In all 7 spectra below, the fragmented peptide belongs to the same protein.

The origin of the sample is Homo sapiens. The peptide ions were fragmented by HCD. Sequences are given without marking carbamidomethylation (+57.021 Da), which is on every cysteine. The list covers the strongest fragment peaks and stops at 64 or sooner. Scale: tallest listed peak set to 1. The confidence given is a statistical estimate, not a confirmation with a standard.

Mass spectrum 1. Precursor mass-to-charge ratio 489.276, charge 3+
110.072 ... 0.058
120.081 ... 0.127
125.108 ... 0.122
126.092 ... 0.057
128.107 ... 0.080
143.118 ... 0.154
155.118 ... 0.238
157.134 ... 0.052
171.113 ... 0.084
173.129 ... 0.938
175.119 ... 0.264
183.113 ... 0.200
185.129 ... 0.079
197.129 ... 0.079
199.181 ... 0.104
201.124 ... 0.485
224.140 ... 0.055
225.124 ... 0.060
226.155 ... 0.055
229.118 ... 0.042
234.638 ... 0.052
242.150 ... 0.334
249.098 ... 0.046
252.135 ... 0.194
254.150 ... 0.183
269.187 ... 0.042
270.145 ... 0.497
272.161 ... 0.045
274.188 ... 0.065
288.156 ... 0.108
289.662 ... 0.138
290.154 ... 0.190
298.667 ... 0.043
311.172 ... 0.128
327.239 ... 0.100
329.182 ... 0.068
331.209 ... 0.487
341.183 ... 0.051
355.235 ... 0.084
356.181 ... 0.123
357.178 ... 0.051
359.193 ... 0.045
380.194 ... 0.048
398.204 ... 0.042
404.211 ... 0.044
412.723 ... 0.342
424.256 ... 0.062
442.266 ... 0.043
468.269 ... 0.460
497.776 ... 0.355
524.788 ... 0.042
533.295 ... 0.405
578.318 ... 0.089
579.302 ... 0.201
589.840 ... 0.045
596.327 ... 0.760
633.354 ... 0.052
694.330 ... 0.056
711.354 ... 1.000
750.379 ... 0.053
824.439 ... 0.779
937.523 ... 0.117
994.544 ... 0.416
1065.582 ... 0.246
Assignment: LSSLAGLLDQHGVR [firm, 99%]
Labelled peaks: imm(H) = 110.07; GL-28 internal = 143.12; LA-28 internal = 157.13; GL internal = 171.11; a2 = 173.13; y1 = 175.12; b2-18 = 183.11; LA internal = 185.13; b2 = 201.12; LD internal = 229.12; y4^2 = 234.64; LAG internal = 242.15; SLA-18 internal = 254.15; b3-18 = 270.15; SLA internal = 272.16; y2 = 274.19; b3 = 288.16; y5-17^2 = 290.15; y5^2 = 298.67; SLAG internal = 329.18; y3 = 331.21; LAGL internal = 355.24; y6^2 = 356.18; LDQ internal = 357.18; SSLA internal = 359.19; y7-17^2 = 404.21; y7^2 = 412.72; y4 = 468.27; y9^2 = 497.78; y10^2 = 533.30; y5-17 = 579.30; y11^2 = 589.84; y5 = 596.33; y12^2 = 633.35; y6-17 = 694.33; y6 = 711.35; y7 = 824.44; y8 = 937.52; y9 = 994.54; y10 = 1065.58

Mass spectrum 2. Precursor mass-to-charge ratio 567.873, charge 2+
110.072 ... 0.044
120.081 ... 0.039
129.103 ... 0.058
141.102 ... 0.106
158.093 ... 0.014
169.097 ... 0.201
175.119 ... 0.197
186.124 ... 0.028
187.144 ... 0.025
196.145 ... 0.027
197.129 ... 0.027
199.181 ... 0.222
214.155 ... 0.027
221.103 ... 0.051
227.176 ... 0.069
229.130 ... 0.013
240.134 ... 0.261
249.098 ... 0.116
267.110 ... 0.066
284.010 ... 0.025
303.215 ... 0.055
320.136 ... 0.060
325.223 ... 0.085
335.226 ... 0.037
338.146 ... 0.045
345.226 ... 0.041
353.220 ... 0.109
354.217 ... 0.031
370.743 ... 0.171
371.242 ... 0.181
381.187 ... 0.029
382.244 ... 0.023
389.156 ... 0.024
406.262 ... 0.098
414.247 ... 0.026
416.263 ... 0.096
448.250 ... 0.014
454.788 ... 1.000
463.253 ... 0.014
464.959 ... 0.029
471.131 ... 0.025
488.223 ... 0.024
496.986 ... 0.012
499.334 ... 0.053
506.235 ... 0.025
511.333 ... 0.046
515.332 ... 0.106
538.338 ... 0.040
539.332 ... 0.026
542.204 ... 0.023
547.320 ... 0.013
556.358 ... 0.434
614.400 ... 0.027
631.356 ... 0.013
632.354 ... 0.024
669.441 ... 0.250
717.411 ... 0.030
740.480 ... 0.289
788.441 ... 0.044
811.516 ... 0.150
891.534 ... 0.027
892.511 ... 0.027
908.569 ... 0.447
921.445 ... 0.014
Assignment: ILPAALGKPVR [firm, 99%]
Labelled peaks: PA-28 internal = 141.10; y1-17 = 158.09; PA internal = 169.10; y1 = 175.12; GK internal = 186.12; PV internal = 197.13; a2 = 199.18; b2 = 227.18; PAA internal = 240.13; KPV internal = 325.22; y6^2 = 335.23; LPAA internal = 353.22; y3-17 = 354.22; y7^2 = 370.74; y3 = 371.24; GKPV internal = 382.24; y8^2 = 406.26; y9^2 = 454.79; y4 = 499.33; y10^2 = 511.33; PAALGK internal = 538.34; y5-17 = 539.33; y5 = 556.36; y6 = 669.44; y7 = 740.48; y8 = 811.52; y9-17 = 891.53; y9 = 908.57

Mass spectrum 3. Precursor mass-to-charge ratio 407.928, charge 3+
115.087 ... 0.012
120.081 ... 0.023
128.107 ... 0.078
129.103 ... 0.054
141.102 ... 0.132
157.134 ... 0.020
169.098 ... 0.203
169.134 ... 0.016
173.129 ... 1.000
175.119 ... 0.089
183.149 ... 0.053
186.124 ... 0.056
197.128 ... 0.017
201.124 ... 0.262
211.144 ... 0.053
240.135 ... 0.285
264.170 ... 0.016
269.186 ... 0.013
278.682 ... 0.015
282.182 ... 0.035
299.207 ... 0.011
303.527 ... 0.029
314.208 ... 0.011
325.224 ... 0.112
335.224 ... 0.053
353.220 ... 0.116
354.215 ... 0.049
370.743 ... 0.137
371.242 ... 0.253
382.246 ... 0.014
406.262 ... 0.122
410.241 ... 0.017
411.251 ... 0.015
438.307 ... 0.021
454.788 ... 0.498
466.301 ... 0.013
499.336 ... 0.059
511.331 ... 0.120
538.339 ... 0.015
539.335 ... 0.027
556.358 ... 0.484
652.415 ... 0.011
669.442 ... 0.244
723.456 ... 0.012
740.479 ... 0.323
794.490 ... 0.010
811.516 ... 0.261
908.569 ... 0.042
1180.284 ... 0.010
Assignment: SILPAALGKPVR [firm, 99%]
Labelled peaks: PA-28 internal = 141.10; PA internal = 169.10; PV-28 internal = 169.13; a2 = 173.13; y1 = 175.12; LP-28 internal = 183.15; y3^2 = 186.12; PV internal = 197.13; b2 = 201.12; LP internal = 211.14; PAA internal = 240.14; y5^2 = 278.68; LPA internal = 282.18; LGK internal = 299.21; y9^3 = 303.53; b3 = 314.21; KPV internal = 325.22; y6^2 = 335.22; LPAA internal = 353.22; y3-17 = 354.22; y7^2 = 370.74; y3 = 371.24; GKPV internal = 382.25; y8^2 = 406.26; PAALG internal = 410.24; y9^2 = 454.79; y4 = 499.34; y10^2 = 511.33; PAALGK internal = 538.34; y5-17 = 539.34; y5 = 556.36; y6-17 = 652.42; y6 = 669.44; y7-17 = 723.46; y7 = 740.48; y8-17 = 794.49; y8 = 811.52; y9 = 908.57

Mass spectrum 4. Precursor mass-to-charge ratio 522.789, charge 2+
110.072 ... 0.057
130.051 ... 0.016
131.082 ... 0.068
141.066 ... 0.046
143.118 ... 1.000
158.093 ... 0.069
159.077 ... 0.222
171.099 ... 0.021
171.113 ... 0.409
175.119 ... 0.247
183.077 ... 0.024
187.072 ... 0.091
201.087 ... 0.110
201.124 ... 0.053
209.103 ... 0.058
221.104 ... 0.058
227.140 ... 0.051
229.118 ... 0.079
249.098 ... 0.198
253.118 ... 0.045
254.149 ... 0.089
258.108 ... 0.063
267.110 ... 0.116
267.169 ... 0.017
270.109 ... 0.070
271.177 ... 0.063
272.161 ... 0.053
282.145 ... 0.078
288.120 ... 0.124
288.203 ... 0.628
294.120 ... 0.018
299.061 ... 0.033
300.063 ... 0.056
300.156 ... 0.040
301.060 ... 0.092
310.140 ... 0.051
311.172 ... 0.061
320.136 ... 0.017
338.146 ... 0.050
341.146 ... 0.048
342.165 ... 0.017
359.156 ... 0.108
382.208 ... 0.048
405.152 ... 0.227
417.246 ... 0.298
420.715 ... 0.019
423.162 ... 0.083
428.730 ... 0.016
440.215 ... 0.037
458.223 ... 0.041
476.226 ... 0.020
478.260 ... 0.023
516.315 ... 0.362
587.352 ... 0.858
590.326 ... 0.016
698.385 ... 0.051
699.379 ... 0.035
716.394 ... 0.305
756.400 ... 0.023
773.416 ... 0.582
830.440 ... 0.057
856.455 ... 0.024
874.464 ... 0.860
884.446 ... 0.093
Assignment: AVTGEAVELR [firm, 99%]
Labelled peaks: TG-28 internal = 131.08; TG-18 internal = 141.07; a2 = 143.12; y1-17 = 158.09; TG internal = 159.08; b2 = 171.11; y1 = 175.12; EA-18 internal = 183.08; GE internal = 187.07; EA internal = 201.09; VT internal = 201.12; VE internal = 229.12; b3-18 = 254.15; GEA internal = 258.11; TGE-18 internal = 270.11; y2-17 = 271.18; b3 = 272.16; EAV-18 internal = 282.15; TGE internal = 288.12; y2 = 288.20; EAV internal = 300.16; b4-18 = 311.17; TGEA internal = 359.16; y3 = 417.25; y8-18^2 = 428.73; b5-18 = 440.22; b5 = 458.22; y9-18^2 = 478.26; y4 = 516.32; y5 = 587.35; y6-18 = 698.39; y6 = 716.39; y7 = 773.42; y8-18 = 856.46; y8 = 874.46

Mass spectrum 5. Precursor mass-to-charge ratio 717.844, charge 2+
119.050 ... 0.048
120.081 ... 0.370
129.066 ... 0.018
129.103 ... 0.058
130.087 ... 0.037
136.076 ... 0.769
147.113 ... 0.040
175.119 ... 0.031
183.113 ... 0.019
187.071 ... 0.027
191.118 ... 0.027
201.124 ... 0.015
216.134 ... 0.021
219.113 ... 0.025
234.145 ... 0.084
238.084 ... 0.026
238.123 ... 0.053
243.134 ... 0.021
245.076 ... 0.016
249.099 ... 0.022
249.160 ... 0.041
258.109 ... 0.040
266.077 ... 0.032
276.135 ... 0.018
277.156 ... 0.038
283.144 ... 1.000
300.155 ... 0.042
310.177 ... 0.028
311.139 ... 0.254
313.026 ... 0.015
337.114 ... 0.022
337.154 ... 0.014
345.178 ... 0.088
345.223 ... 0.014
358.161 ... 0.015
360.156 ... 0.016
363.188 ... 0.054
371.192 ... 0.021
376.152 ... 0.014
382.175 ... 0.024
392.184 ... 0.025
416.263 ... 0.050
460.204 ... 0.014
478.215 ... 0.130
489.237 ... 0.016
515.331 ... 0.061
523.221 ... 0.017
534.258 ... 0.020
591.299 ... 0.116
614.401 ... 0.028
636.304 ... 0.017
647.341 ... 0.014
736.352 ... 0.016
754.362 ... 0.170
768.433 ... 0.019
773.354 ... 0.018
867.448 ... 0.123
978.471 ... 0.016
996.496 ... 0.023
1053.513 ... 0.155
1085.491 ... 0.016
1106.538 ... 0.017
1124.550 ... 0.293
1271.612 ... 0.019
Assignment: YFAGELYLDESK [firm, 99%]
Labelled peaks: imm(F) = 120.08; AG internal = 129.07; y1-18 = 129.10; y1-17 = 130.09; imm(Y) = 136.08; y1 = 147.11; GE internal = 187.07; FA-28 internal = 191.12; y2-18 = 216.13; FA internal = 219.11; y2 = 234.15; EL internal = 243.13; DE internal = 245.08; LY-28 internal = 249.16; AGE internal = 258.11; FAG internal = 276.14; LY internal = 277.16; a2 = 283.14; GEL internal = 300.16; b2 = 311.14; y3-18 = 345.18; LDE internal = 358.16; y3 = 363.19; AGEL internal = 371.19; b3 = 382.18; YLD internal = 392.18; y4-18 = 460.20; y4 = 478.22; y5 = 591.30; y6-18 = 736.35; y6 = 754.36; y7 = 867.45; y8-18 = 978.47; y8 = 996.50; y9 = 1053.51; y10-18 = 1106.54; y10 = 1124.55; y11 = 1271.61

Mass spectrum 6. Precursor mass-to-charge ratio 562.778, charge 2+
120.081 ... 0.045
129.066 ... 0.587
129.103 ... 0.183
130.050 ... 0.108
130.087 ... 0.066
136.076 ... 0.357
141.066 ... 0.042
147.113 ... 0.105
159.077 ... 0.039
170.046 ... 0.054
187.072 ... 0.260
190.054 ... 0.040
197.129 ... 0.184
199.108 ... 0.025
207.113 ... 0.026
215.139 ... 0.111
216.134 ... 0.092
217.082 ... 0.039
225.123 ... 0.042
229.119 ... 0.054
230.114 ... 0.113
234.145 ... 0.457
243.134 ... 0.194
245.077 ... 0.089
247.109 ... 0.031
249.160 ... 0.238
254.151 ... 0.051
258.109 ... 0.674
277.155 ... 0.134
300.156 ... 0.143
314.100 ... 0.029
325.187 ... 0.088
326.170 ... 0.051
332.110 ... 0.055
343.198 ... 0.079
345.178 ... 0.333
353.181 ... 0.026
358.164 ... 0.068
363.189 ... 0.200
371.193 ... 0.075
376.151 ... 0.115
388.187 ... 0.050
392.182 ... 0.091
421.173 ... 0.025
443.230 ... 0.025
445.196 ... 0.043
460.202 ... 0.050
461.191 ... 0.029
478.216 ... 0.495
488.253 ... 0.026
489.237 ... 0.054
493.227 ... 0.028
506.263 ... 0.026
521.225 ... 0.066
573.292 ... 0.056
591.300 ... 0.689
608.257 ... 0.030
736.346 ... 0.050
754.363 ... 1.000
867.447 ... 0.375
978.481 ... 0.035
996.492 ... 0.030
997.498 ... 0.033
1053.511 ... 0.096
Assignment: AGELYLDESK [firm, 99%]
Labelled peaks: b2 = 129.07; y1-18 = 129.10; y1-17 = 130.09; imm(Y) = 136.08; y1 = 147.11; GE-28 internal = 159.08; GE internal = 187.07; EL-28 internal = 215.14; y2-18 = 216.13; ES internal = 217.08; EL-18 internal = 225.12; LD internal = 229.12; a3 = 230.11; y2 = 234.15; EL internal = 243.13; DE internal = 245.08; LY-28 internal = 249.16; b3 = 258.11; LY internal = 277.16; GEL internal = 300.16; DES-18 internal = 314.10; DES internal = 332.11; a4 = 343.20; y3-18 = 345.18; b4-18 = 353.18; LDE internal = 358.16; y3 = 363.19; b4 = 371.19; YLD internal = 392.18; LDES internal = 445.20; y4-18 = 460.20; y4-17 = 461.19; y4 = 478.22; YLDE internal = 521.23; y5-18 = 573.29; y5 = 591.30; y6 = 754.36; y7 = 867.45; y8-18 = 978.48; y8 = 996.49; y8 isotope = 997.50; y9 = 1053.51

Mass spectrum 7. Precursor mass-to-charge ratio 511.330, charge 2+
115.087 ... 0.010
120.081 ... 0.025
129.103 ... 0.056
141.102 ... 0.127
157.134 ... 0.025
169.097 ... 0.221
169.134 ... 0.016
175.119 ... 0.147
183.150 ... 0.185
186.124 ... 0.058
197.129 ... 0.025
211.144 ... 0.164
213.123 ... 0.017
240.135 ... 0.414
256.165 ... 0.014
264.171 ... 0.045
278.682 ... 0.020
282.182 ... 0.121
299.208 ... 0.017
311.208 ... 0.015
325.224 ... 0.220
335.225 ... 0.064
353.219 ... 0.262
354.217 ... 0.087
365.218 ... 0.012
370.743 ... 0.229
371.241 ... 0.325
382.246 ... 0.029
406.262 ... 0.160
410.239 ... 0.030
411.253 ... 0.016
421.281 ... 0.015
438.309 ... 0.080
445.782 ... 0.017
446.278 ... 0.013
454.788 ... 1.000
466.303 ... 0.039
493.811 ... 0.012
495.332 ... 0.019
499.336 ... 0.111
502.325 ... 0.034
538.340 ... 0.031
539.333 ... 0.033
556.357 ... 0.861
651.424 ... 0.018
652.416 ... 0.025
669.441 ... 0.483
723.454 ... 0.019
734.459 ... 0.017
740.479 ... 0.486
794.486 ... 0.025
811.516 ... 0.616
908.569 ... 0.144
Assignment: LPAALGKPVR [firm, 99%]
Labelled peaks: PA-28 internal = 141.10; PA internal = 169.10; PV-28 internal = 169.13; y1 = 175.12; a2 = 183.15; GK internal = 186.12; PV internal = 197.13; b2 = 211.14; PAA internal = 240.14; AAL internal = 256.17; b3-18 = 264.17; y5^2 = 278.68; b3 = 282.18; LGK internal = 299.21; a4 = 325.22; y6^2 = 335.23; b4 = 353.22; y3-17 = 354.22; y7^2 = 370.74; y3 = 371.24; GKPV internal = 382.25; y8^2 = 406.26; PAALG internal = 410.24; a5 = 438.31; y9-17^2 = 446.28; y9^2 = 454.79; b5 = 466.30; y4 = 499.34; prec-18^2 = 502.33; PAALGK internal = 538.34; y5-17 = 539.33; y5 = 556.36; b7 = 651.42; y6-17 = 652.42; y6 = 669.44; y7-17 = 723.45; y7 = 740.48; y8-17 = 794.49; y8 = 811.52; y9 = 908.57

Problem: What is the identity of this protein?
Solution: Prostamide/prostaglandin F synthase (PRXL2B, Q8TBF2).

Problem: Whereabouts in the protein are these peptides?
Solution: AVTGEAVELR (17-26), LSSLAGLLDQHGVR (54-67), YFAGELYLDESK (86-97), AGELYLDESK (88-97), SILPAALGKPVR (112-123), ILPAALGKPVR (113-123), LPAALGKPVR (114-123).

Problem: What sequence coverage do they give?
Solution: covered=48; length=198 residues; coverage=24%